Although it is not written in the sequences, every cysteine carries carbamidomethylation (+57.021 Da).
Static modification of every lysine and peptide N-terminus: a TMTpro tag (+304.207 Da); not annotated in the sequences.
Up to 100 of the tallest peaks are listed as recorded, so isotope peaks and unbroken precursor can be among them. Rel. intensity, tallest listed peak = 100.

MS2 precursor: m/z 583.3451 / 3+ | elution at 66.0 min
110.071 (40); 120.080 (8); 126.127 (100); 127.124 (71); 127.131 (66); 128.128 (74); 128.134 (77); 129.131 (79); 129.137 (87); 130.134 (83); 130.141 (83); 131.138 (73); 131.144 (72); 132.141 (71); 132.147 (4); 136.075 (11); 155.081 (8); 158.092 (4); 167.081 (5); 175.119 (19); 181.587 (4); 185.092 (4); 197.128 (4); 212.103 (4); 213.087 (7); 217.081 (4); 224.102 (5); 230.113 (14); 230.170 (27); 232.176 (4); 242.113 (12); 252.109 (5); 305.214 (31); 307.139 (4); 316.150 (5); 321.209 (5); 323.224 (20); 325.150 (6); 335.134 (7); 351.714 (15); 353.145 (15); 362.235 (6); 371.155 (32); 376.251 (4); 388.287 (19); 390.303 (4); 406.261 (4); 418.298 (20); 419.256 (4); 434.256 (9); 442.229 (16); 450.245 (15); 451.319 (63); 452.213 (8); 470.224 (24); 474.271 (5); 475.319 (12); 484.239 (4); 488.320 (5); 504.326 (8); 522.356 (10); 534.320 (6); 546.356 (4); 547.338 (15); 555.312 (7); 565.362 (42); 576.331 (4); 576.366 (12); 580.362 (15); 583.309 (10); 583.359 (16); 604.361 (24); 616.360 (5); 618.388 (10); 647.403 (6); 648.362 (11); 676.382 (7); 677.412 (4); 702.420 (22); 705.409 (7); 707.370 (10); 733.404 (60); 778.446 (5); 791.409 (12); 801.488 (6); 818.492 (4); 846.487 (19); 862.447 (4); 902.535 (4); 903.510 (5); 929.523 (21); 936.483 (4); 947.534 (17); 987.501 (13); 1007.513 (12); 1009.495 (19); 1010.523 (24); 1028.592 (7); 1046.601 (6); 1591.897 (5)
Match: GLEEITVHNK 0.99
Formula: C65[13C]14H132N16[15N]4O23
Theoretical neutral mass: 1747.0125 Da
Error: +0.5 ppm
Share of listed intensity explained: 68%
Backbone bonds with an ion: 9 of 9
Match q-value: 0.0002
From protein: Kinesin-like protein KIF11 (Kif11, Q6P9P6)
Position in protein: 197-206
Organism: Mus musculus
Residues whose order the peaks leave open: none
Marked peaks:
H immonium 110.071
tag reporter 126.127
tag reporter 127.124
tag reporter 127.131
tag reporter 128.128
tag reporter 128.134
tag reporter 129.131
tag reporter 129.137
tag reporter 130.134
tag reporter 130.141
tag reporter 131.138
tag reporter 131.144
tag reporter 132.141
tag reporter 132.147
intact tag 305.214
y3^2+ 351.714
b1 362.235
y1 451.319
b2 475.319
y2 565.362
a3 576.366
b3 604.361
y3 702.420
a4 705.409
b4 733.404
y4 801.488
a5 818.492
b5 846.487
y5 902.535
b6-H2O 929.523
b6 947.534
b7-H2O 1028.592
b7 1046.601

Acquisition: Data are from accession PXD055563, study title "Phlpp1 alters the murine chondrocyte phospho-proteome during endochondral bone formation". The sample was sourced from Mus musculus. Conditions of this sample: material: chondrocytes; extract: total protein (unenriched); fraction: 03. Digest: trypsin. Analysis was carried out on Orbitrap Fusion Lumos.